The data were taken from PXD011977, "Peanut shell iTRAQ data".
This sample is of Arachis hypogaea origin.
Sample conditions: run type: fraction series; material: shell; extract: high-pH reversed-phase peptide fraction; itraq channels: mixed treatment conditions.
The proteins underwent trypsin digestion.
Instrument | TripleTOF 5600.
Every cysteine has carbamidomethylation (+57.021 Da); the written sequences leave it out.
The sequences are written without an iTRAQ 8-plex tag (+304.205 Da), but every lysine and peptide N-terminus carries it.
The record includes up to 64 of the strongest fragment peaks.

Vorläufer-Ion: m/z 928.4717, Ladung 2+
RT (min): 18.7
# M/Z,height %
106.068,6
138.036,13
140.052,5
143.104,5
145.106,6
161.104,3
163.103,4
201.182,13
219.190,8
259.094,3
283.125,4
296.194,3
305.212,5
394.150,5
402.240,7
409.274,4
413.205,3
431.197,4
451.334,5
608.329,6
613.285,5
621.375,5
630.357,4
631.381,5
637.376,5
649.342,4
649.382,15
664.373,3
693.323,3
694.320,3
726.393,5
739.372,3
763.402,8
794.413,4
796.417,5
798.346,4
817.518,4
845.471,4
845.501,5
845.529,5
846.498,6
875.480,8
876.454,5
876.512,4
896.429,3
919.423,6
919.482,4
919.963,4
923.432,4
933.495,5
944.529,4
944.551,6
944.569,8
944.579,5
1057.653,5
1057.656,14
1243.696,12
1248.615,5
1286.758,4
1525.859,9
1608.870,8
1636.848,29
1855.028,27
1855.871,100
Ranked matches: {"SSEWETSDIDAVGR": "90%"}
Mods: only the fixed ones
Theoretical neutral mass: 1854.8902 Da
Mass error: +20.8 ppm
Intensity explained: 6%
Source protein: Xyloglucan endotransglucosylase/hydrolase (Ahy_B03g068747, A0A445AB42)
Position in protein: 241-254
Measured neutral mass: 1854.929 Da
Residues whose order the peaks leave open: S1-E3, T6-D8, I9-D10, A11-R14
What each peak is: y_4 at 402.240, b_3 at 608.329, cleaved tag at 305.212, y_6 at 630.357, b_5 at 923.432, b_4 at 794.413